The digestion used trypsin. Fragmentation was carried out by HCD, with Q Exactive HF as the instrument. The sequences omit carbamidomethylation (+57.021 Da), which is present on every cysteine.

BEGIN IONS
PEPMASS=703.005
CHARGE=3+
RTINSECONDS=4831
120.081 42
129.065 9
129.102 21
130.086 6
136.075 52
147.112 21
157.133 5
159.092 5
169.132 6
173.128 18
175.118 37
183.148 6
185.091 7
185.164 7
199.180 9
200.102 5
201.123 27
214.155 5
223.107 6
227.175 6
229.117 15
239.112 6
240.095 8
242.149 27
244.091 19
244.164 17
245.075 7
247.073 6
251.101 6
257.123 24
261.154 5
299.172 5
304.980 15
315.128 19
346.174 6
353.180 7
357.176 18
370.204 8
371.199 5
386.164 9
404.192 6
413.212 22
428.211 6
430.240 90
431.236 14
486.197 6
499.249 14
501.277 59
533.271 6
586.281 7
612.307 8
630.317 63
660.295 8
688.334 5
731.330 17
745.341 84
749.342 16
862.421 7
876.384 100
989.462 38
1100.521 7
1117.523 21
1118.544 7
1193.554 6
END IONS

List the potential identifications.
LDQAASYLQQLMDEAPSAR (confidence 99%)

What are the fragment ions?
- imm. Y, 136.075
- y1, 175.118
- int(PS), 185.091
- int(QA), 200.102
- a2, 201.123
- int(LQ-CO), 214.155
- int(SY-CO), 223.107
- b2, 229.117
- int(LQ), 242.149
- int(DQ), 244.091
- int(DE), 245.075
- int(MD), 247.073
- int(SY), 251.101
- int(QQ), 257.123
- int(DQA), 315.128
- b3, 357.176
- int(LQQ), 370.204
- int(DQAA), 386.164
- y4-NH3, 413.212
- b4, 428.211
- y4, 430.240
- b5, 499.249
- y5, 501.277
- int(YLQQ), 533.271
- b6, 586.281
- y6-H2O, 612.307
- y6, 630.317
- b7-H2O, 731.330
- y7, 745.341
- b7, 749.342
- b8, 862.421
- y8, 876.384
- y9, 989.462
- b10-H2O, 1100.521
- y10, 1117.523
- b10, 1118.544

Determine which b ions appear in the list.
b2, b3, b4, b5, b6, b7, b8 and b10.

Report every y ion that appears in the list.
y1, y4, y5, y6, y7, y8, y9 and y10.